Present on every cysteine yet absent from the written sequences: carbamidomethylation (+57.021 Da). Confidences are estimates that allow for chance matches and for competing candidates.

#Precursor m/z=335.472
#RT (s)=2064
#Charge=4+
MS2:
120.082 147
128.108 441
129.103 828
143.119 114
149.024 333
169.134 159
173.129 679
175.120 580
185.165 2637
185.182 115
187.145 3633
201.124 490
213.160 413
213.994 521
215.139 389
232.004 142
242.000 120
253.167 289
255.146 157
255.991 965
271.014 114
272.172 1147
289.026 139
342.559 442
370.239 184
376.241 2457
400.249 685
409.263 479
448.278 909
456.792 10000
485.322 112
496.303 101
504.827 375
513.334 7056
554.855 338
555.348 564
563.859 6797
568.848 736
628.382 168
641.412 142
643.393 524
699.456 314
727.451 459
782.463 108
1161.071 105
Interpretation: LVTIIRSGVKPR
Estimated confidence: 99%
Mods: none; Explained intensity: 85%; Bonds covered: 8 of 11; Order not shown by the fragments: S7-K10
Identified fragments:
ion	m/z
y8(2+)	456.792
y9(2+)	513.334
y10(2+)	563.859
internal-TI-CO	187.145
a2	185.165
y10(3+)	376.241
y2	272.172
y8-NH3(2+)	448.278
y7(2+)	400.249
internal-VT-CO	173.129
y1	175.120
y10-NH3(2+)	555.348
y6	643.393
internal-VT	201.124
y11(3+)	409.263
y9(3+)	342.559
b2	213.160
internal-TI	215.139
y10-H2O(2+)	554.855
y2-NH3	255.146
y7-NH3	782.463

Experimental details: The specimen is from Homo sapiens. The digesting enzyme was trypsin. Peptides were fragmented with HCD.